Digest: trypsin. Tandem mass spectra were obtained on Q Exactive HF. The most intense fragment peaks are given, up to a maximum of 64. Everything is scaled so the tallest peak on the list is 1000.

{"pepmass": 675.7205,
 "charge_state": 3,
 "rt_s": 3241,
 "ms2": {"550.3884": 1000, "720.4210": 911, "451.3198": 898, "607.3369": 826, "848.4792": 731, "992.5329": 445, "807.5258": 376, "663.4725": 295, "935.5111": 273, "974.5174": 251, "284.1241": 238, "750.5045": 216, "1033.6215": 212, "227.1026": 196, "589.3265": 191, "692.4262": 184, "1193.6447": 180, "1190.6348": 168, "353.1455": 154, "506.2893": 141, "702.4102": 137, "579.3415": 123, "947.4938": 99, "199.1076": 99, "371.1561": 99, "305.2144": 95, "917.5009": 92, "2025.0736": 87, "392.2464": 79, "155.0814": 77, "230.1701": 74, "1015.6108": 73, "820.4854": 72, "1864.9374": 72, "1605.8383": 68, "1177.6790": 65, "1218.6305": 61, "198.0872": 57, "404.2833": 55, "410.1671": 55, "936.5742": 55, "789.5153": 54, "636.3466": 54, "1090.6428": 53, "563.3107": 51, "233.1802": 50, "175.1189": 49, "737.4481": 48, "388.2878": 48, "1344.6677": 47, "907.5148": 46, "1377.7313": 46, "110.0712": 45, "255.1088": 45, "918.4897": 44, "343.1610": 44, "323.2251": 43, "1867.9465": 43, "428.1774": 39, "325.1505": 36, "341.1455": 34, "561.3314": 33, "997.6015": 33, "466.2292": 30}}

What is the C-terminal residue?
Lysine [K].

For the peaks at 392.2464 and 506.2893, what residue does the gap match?
The spacing of 114.0429 matches asparagine (N), whose residue mass is 114.0429.

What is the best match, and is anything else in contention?
(tmtpro)-SNTIQSGPEGSLVK(tmtpro) 0.99

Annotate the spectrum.
int GP at 155.0814 | int PE-CO at 199.1076 | int PE at 227.1026 | int GPE at 284.1241 | tag ion at 305.2144 | int GPEG at 341.1455 | int SGPE at 371.1561 | b1 at 392.2464 | y1 at 451.3198 | b2 at 506.2893 | y2 at 550.3884 | a3 at 579.3415 | b3-H2O at 589.3265 | b3 at 607.3369 | y3 at 663.4725 | a4 at 692.4262 | b4-H2O at 702.4102 | b4 at 720.4210 | y4 at 750.5045 | y5-H2O at 789.5153 | y5 at 807.5258 | a5 at 820.4854 | b5 at 848.4792 | a6 at 907.5148 | b6-H2O at 917.5009 | b6-NH3 at 918.4897 | b6 at 935.5111 | y6 at 936.5742 | b7-H2O at 974.5174 | b7 at 992.5329 | y7-H2O at 1015.6108 | y7 at 1033.6215 | y8 at 1090.6428 | y9 at 1177.6790 | a9 at 1190.6348 | b9 at 1218.6305 | b11-H2O at 1344.6677

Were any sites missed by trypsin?
None.

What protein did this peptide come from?
Volume-regulated anion channel subunit LRRC8C (Lrrc8c, Q498T9), residues 196 to 209.

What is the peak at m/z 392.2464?
The m/z 392.2464 peak is b1, meaning the first residue (S), charge 1+.